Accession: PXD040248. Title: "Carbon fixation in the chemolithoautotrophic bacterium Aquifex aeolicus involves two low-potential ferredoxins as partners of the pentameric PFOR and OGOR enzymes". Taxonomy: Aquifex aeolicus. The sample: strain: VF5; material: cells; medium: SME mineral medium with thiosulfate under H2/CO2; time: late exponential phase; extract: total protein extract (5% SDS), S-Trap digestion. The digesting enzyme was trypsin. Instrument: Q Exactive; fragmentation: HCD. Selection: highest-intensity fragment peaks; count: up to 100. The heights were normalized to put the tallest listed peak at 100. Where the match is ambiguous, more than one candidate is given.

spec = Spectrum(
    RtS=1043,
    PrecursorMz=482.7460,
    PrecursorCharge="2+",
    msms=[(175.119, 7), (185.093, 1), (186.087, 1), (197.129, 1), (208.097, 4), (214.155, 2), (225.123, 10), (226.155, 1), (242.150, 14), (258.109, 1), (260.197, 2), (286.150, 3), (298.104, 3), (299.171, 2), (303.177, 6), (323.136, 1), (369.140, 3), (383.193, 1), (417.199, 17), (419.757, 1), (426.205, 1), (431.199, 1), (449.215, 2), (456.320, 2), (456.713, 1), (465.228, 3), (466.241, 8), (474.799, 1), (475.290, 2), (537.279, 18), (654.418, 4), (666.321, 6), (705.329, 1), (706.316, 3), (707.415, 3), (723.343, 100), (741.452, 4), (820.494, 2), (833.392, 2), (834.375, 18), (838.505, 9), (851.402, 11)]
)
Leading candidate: LQGEAYQR
Confidence: 0.99
Modifications: none
Molecular formula: C41H65N13O14
Bonds covered: 7 of 7
Organism: Aquifex aeolicus
Fragment annotation:
- 175.119: y1
- 303.177: y2
- 466.241: y3
- 537.279: y4
- 666.321: y5
- 723.343: y6
- 851.402: y7
- 426.205: y7²⁺
- 242.150: b2
- 299.171: b3
- 286.150: y2-NH3
- 449.215: y3-NH3
- 705.329: y6-H2O
- 706.316: y6-NH3
- 833.392: y7-H2O
- 834.375: y7-NH3
- 417.199: y7-H2O²⁺
- 225.123: b2-NH3
- 214.155: a2
- 186.087: int QG
- 258.109: int GEA